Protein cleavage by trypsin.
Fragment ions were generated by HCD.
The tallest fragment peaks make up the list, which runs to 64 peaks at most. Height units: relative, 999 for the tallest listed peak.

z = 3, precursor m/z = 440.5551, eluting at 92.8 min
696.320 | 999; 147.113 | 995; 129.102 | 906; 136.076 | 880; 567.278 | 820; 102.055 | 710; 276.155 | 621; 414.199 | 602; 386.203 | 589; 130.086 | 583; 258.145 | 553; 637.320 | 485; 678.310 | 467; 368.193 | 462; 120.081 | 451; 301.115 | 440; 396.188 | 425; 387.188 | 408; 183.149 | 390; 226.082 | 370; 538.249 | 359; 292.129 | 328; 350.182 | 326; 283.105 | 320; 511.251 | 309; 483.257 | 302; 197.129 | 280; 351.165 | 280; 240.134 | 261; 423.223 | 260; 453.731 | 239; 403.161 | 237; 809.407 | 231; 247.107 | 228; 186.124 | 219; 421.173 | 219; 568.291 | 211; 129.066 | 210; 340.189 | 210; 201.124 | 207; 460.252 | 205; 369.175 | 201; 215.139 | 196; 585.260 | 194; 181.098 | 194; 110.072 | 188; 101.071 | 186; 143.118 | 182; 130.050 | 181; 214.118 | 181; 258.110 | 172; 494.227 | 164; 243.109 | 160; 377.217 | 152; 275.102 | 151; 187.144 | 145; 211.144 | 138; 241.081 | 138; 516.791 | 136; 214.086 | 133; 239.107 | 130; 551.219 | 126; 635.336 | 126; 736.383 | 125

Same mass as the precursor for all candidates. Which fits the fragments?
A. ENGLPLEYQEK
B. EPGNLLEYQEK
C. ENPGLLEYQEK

ENGLPLEYQEK, candidate A.

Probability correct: 0.99
Marked peaks:
imm(Q) 101.07
a1 102.06
y1-H2O 129.10
y1-NH3 130.09
imm(Y) 136.08
y1 147.11
internal-LP-CO 183.15
internal-LP 211.14
b2-H2O 226.08
internal-QE 258.11
y2-H2O 258.15
y2 276.16
b3-H2O 283.11
internal-YQ 292.13
b3 301.12
internal-PLE 340.19
y3-H2O 386.20
y3-NH3 387.19
b4-H2O 396.19
internal-EYQ-H2O 403.16
b4 414.20
internal-EYQ 421.17
y7 2+ 453.73
a5 483.26
b5-NH3 494.23
b5 511.25
y4 567.28
y5-H2O 678.31
y5 696.32
y6 809.41